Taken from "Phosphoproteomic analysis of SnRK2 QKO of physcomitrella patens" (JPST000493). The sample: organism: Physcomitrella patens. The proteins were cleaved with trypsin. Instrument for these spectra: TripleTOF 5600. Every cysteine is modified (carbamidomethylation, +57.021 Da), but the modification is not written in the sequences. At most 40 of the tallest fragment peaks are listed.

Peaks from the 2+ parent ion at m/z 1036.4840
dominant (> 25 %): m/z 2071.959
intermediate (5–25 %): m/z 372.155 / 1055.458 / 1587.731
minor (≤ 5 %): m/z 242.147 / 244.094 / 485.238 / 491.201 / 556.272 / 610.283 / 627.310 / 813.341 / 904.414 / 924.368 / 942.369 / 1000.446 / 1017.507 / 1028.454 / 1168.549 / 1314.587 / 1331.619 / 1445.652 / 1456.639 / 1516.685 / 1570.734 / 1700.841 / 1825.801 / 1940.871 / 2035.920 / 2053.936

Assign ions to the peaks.
* 244.094 = b2
* 372.155 = b3
* 485.238 = b4
* 491.201 = y4
* 556.272 = b5
* 610.283 = b6-NH3
* 627.310 = b6
* 813.341 = y7
* 904.414 = b8
* 924.368 = y8-H2O
* 942.369 = y8
* 1017.507 = b9
* 1055.458 = y9
* 1168.549 = y10
* 1314.587 = y11-NH3
* 1331.619 = y11
* 1445.652 = y12
* 1516.685 = y13
* 1587.731 = y14
* 1700.841 = y15
* 1825.801 = b16
* 1940.871 = b17
* 2071.959 = parent

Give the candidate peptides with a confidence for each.
  NEQLAANYLLEHANDEDL (high)

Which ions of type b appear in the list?
b2, b3, b4, b5, b6, b8, b9, b16 and b17.

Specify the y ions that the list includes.
y4, y7, y8, y9, y10, y11, y12, y13, y14 and y15.